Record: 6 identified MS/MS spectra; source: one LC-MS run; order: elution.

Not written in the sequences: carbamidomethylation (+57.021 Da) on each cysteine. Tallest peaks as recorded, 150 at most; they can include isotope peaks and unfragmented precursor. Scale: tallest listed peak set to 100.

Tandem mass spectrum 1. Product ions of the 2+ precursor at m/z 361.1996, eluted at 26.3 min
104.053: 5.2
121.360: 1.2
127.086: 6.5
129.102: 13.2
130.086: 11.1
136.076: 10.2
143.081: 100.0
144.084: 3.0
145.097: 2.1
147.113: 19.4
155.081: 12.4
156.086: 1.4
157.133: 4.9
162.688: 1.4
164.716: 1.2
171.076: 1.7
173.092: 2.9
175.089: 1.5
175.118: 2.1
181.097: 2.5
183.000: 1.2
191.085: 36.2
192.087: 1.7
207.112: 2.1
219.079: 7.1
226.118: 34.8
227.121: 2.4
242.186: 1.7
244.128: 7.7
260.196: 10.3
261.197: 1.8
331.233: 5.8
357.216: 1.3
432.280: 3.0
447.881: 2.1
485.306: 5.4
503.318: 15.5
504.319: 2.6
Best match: SMATAIK 0.99
Monoisotopic mass: 720.3840 Da | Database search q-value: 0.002 | Protein: Prominin-1 (PROM1, O43490) | Protein positions: 258-264 | Order not fixed by the main ion series: S1-M2
Fragment assignments: imm M at 104.053, y(1)-18 at 129.102, y(1)-17 at 130.086, y(1) at 147.113, a(2) at 191.085, a(2) M+1 at 192.087, b(2) at 219.079, internal ATA-18 at 226.118, internal ATA-18 M+1 at 227.121, y(2)-18 at 242.186, internal ATA at 244.128, y(2) at 260.196, y(2) M+1 at 261.197, y(3) at 331.233, y(4) at 432.280, y(5)-18 at 485.306, y(5) at 503.318, y(5) M+1 at 504.319

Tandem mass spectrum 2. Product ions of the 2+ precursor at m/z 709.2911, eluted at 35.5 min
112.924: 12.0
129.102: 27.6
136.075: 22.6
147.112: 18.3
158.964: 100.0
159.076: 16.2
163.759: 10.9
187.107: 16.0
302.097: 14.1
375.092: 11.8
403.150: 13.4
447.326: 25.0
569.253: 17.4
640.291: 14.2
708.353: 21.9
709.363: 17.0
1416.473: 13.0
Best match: TGEDVEM[Oxidation]ACSFR 0.90
Monoisotopic mass: 1416.5650 Da | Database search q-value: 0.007 | Protein: V-set and transmembrane domain-containing protein 2-like protein (VSTM2L, Q96N03) | Protein positions: 54-65 | Order not fixed by the main ion series: T1-G2, E3-D4, V5-M7, C9-R12
Fragment assignments: b(2) at 159.076, b(4) at 403.150, y(4) at 569.253, y(5) at 640.291

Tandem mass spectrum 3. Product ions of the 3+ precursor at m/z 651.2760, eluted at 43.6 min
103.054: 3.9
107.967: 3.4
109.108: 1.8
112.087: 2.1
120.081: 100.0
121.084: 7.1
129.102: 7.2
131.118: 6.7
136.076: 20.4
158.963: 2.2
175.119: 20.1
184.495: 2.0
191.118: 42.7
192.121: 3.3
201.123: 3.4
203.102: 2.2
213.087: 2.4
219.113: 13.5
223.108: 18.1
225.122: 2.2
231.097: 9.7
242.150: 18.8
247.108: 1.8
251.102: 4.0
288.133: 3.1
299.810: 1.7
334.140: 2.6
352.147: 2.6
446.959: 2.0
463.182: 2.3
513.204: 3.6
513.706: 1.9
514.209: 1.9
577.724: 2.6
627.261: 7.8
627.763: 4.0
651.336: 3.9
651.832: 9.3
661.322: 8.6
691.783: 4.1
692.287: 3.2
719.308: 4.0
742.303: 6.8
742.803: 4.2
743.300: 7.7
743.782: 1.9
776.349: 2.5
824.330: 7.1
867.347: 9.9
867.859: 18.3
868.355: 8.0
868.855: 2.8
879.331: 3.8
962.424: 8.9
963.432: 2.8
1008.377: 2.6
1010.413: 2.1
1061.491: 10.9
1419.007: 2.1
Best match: AFSYTEVEECGCMGRR 0.90
Monoisotopic mass: 1950.8023 Da | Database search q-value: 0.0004 | Protein: Mucin-5AC (MUC5AC, P98088) | Protein positions: 5603-5618 | Order not fixed by the main ion series: A1-F2, S3-Y4, E9-R15
Fragment assignments: imm R-17 at 112.087, imm F at 120.081, imm F M+1 at 121.084, imm Y at 136.076, y(1) at 175.119, a(2) at 191.118, a(2) M+1 at 192.121, internal TE-28 at 203.102, internal TE-18 at 213.087, b(2) at 219.113, internal SY-28 at 223.108, internal TE at 231.097, internal SY at 251.102, b(3)-18 at 288.133, internal SYT-18 at 334.140, internal SYT at 352.147, y(8)^2 at 513.204, y(8)^2 M+1 at 513.706, y(8)^2 M+2 at 514.209, y(9)^2 at 577.724, y(10)^2 at 627.261, y(10)^2 M+1 at 627.763, y(11)^2 at 691.783, y(11)^2 M+1 at 692.287, y(6)-17 at 719.308, y(12)^2 at 742.303, y(12)^2 M+1 at 742.803, y(14)^2 at 867.347, y(7)-17 at 879.331, y(8)-17 at 1008.377
Another precursor seems to contribute: LQVWDTAGQER, 2+, precursor 651.82. Ions: b(2) at 242.150, y(6) at 661.322, y(7) at 776.349, y(8) at 962.424, y(9) at 1061.491

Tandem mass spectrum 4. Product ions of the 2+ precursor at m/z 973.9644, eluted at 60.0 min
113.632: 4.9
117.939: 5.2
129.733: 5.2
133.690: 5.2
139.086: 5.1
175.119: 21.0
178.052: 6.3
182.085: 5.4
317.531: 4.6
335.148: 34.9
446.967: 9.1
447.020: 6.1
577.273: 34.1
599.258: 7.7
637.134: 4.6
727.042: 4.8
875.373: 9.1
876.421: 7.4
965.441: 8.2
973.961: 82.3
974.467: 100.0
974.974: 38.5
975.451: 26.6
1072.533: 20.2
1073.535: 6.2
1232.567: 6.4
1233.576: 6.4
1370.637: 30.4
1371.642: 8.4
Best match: [Gln->pyro-Glu]-QRGYQVCPVLADIECR 0.90
Monoisotopic mass: 1945.9139 Da | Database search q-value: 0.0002 | Protein: Mucin-5B (MUC5B, Q9HC84) | Protein positions: 1366-1381 | Order not fixed by the main ion series: Q1-V6, P8-V9, L10-D12, I13-E14
Fragment assignments: y(1) at 175.119, y(2) at 335.148, y(4) at 577.273, b(5)-17 at 599.258, b(7) at 875.373, y(7) at 876.421, precursor-17^2 at 965.441, precursor^2 at 973.961, precursor^2 M+1 at 974.467, precursor^2 M+2 at 974.974, y(9) at 1072.533, y(9) M+1 at 1073.535, y(10) at 1232.567, y(10) M+1 at 1233.576, b(12) at 1370.637, b(12) M+1 at 1371.642

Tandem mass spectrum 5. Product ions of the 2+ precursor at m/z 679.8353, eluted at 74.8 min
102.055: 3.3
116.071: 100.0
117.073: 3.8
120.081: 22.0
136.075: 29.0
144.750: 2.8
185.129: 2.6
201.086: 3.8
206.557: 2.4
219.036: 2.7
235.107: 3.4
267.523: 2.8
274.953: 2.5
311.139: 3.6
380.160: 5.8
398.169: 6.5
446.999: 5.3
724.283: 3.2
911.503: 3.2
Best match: FSYFLNSAEALP 0.90
Monoisotopic mass: 1357.6554 Da | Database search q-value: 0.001 | Protein: Mucin-4 (MUC4, Q99102) | Protein positions: 5401-5412 | Order not fixed by the main ion series: F1-S2, F4-L11
Fragment assignments: imm E at 102.055, y(1) at 116.071, y(1) M+1 at 117.073, imm F at 120.081, imm Y at 136.075, internal AL at 185.129, internal AE at 201.086, b(2) at 235.107, internal YF at 311.139, b(3)-18 at 380.160, b(3) at 398.169

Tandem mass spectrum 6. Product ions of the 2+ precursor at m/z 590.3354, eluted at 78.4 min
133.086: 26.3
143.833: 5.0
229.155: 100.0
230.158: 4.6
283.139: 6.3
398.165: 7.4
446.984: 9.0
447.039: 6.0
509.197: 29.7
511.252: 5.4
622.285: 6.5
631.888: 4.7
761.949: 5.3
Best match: FSYLTKHKR 0.90
Monoisotopic mass: 1178.6560 Da | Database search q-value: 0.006 | Protein: Zinc finger protein 682 (ZNF682, O95780) | Order not fixed by the main ion series: F1-Y3, T5-R9
Fragment assignments: b(3) at 398.165, b(4) at 511.252

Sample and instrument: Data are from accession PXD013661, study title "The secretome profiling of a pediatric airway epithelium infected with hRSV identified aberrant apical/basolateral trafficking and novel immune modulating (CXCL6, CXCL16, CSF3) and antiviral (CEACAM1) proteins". Origin (species): Homo sapiens. Secretome of well-differentiated pediatric bronchial epithelial cultures was profiled after hRSV infection or mock infection. Apical and basolateral secretions were collected at 96 hours post-infection from cultures of three donors and compared by label-free proteomics. TCA/acetone precipitation, RapiGest, reduction/alkylation, trypsin digestion, C18 stage-tip desalting; nanoLC (C18, 90 min gradient) on Q Exactive, data-dependent HCD, label-free. Sample details: material: well-differentiated pediatric bronchial epithelial cell culture secretome; time: 96 hours post-infection. The enzyme used for digestion was trypsin. The spectra come from Q Exactive, and fragmentation was by HCD.